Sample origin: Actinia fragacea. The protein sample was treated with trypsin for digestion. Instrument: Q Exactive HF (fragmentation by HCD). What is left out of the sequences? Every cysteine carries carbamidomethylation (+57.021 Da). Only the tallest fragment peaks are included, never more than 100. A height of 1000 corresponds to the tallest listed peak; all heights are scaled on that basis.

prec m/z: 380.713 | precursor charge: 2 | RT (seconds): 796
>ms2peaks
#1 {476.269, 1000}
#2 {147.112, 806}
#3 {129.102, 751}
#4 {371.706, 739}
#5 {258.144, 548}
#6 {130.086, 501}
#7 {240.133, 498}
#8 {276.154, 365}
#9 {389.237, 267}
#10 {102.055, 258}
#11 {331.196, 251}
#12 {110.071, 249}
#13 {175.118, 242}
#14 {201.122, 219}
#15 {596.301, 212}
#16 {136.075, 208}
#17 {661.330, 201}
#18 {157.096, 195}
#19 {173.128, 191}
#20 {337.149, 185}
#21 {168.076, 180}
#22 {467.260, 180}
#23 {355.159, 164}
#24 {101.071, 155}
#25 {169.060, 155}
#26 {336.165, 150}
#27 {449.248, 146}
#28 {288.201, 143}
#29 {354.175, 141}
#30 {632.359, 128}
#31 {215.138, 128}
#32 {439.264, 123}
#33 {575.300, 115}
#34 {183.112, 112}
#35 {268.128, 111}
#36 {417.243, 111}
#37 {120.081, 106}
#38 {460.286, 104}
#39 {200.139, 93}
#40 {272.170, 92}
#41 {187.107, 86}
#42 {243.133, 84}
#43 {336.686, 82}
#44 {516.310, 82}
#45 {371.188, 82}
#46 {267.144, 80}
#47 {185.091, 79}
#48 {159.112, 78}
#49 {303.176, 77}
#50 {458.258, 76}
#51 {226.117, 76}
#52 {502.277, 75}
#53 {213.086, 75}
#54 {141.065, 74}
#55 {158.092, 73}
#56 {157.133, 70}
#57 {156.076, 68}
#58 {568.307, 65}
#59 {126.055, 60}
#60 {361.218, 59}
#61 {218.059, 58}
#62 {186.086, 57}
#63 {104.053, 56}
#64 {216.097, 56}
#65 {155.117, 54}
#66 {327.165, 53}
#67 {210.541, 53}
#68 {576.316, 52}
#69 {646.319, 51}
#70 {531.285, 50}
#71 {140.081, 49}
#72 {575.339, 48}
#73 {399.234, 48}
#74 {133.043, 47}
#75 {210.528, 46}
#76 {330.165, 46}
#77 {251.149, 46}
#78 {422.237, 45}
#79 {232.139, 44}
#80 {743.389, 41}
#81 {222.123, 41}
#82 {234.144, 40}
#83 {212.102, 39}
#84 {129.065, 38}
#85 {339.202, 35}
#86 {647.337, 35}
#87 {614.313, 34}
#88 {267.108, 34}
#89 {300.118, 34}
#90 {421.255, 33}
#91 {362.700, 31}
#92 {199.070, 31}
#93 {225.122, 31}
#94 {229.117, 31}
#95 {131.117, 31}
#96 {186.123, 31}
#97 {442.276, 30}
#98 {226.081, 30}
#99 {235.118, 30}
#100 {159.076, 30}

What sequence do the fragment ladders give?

The precursor at m/z 380.713 with charge 2+ has a neutral mass of 759.411 Da.

y ladder as read from the C-terminus, with water plus a proton (19.018) as the base:
y1 147.112: +128.094 = K
y2 276.154: +129.042 = E
y3 389.237: +113.083 = L/I
y4 476.269: +87.032 = S
y5 575.339: +99.070 = V
y6 632.359: +57.020 = G
From the last y ion to the whole peptide (MH+): 128.06 = Q

Take a proton (1.007) as the start and read the b series from the N-terminus:
b2 186.086: +185.079 = a gap, perhaps A + N, or G + Q
b ion 614.313: +428.227 = a gap of unknown composition
(MH+ - H2O) less the final b ion: 128.10 = K

Matched to QGVSLEK, 759.413 Da calc. Caveat: nothing in these steps tells L from I.

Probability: 99%
Identified fragments: a1 101.071, E immonium 102.055, y1-H2O 129.102, y1-NH3 130.086, y1 147.112, internal GV 157.096, a2 158.092, internal VS-CO 159.112, b2-H2O 168.076, b2-NH3 169.060, internal SL-CO 173.128, internal SL-H2O 183.112, b2 186.086, internal VS 187.107, internal SL 201.122, internal LE-CO 215.138, internal LE-H2O 225.122, internal LE 243.133, y2-H2O 258.144, b3-H2O 267.144, b3-NH3 268.128, y2 276.154, internal SLE 330.165, b4-H2O 354.175, b4-NH3 355.159, precursor-H2O²⁺ 371.706, y3 389.237, y4-H2O 458.258, b5-H2O 467.260, y4 476.269, y5 575.339, b6-H2O 596.301, b6 614.313, y6 632.359